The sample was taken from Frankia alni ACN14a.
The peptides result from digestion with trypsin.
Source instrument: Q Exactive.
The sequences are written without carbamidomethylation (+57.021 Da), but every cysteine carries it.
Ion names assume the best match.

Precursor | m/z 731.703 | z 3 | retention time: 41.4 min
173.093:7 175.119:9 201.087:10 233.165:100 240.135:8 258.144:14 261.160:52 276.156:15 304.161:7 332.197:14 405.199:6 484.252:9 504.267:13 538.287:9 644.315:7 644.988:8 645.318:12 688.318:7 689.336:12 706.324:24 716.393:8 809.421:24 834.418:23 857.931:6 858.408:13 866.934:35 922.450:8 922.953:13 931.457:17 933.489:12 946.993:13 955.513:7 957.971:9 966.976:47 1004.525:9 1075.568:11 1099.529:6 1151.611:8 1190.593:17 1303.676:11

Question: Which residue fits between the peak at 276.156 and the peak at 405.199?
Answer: The residue mass of glutamate (E) is 129.043, which matches the gap of 129.043.

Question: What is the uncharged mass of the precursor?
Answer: 2192.087 Da, the result of (m/z minus 1.00728) times 3.

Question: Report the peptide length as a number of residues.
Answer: 20 amino acid residues.

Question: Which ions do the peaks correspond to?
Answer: int(AE-CO) at 173.093, int(AE) at 201.087, a2 at 233.165, y2-H2O at 258.144, b2 at 261.160, y2 at 276.156, b3 at 332.197, y3 at 405.199, y4 at 504.267, y10^2 at 538.287, y18^3 at 644.988, y18^3 M+1 at 645.318, y6-H2O at 688.318, y6 at 706.324, y13^2 at 716.393, y15^2 at 809.421, y7 at 834.418, y16-H2O^2 at 857.931, y16^2 at 866.934, y17-H2O^2 at 922.450, y17-H2O^2 M+1 at 922.953, y17^2 at 931.457, y8 at 933.489, y18-H2O^2 at 957.971, y18^2 at 966.976, y9 at 1004.525, y10 at 1075.568, y11 at 1190.593, y12 at 1303.676

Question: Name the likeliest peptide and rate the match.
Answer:
* FLAEN[Deamidated]GEKIDAAVKSDVEEK: near certain